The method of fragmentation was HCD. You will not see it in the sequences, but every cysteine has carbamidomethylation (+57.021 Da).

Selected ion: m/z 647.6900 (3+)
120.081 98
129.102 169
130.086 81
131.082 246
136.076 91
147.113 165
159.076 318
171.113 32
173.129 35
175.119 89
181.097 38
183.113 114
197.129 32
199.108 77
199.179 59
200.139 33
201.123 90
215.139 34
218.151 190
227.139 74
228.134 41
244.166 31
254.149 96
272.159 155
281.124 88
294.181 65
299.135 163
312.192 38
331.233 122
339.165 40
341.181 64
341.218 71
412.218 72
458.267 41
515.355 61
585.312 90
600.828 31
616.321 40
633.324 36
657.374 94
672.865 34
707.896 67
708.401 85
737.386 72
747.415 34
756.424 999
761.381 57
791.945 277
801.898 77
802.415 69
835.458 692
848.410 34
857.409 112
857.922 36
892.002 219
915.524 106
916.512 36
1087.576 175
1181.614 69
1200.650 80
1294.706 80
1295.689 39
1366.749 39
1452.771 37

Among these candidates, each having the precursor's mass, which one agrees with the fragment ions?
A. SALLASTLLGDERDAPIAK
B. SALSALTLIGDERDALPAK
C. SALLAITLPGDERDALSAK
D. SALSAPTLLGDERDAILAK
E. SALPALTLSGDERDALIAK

Choice D, SALSAPTLLGDERDAILAK.

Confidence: 90%
What each peak is: 129.102 is y1-H2O, 130.086 is y1-NH3, 131.082 is a2, 147.113 is y1, 159.076 is b2, 171.113 is internal LG, 181.097 is internal PT-H2O, 197.129 is internal TL-H2O, 199.108 is internal PT, 200.139 is y2-H2O, 201.123 is y2-NH3, 215.139 is internal TL, 218.151 is y2, 244.166 is a3, 254.149 is b3-H2O, 272.159 is b3, 294.181 is internal PTL-H2O, 312.192 is internal PTL, 331.233 is y3, 341.181 is b4-H2O, 412.218 is b5-H2O, 458.267 is y8^2, 515.355 is y5, 600.828 is y11^2, 657.374 is y12^2, 707.896 is y13^2, 708.401 is y13^2+i, 747.415 is y14-H2O^2, 756.424 is y14^2, 791.945 is y15^2, 835.458 is y16^2, 892.002 is y17^2, 915.524 is y8, 1087.576 is y10, 1200.650 is y11